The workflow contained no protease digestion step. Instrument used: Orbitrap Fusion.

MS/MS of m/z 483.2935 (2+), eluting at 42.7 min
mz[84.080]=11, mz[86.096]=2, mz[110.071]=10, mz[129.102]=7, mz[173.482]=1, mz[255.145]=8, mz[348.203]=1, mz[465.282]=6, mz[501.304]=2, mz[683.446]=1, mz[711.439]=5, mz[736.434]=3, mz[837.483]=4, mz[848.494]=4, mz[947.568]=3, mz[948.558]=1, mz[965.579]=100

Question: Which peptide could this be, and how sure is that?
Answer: KTTGIPIHV, probability 99%

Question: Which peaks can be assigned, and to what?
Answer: 84.080 immonium K-17, 86.096 immonium L/I, 110.071 immonium H, 255.145 y2, 348.203 int. PIH, 465.282 y4, 501.304 b5, 683.446 a7, 711.439 b7, 736.434 y7, 837.483 y8, 848.494 b8, 965.579 prec

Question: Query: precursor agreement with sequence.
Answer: The m/z should be 483.2926 in theory, so the error is +1.9 ppm.

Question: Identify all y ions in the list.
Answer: y2, y4, y7 and y8.

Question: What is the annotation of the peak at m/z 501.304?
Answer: m/z 501.304, ion b5, the first 5 residues (KTTGI), charge 1+.

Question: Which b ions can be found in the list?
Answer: b5, b7 and b8.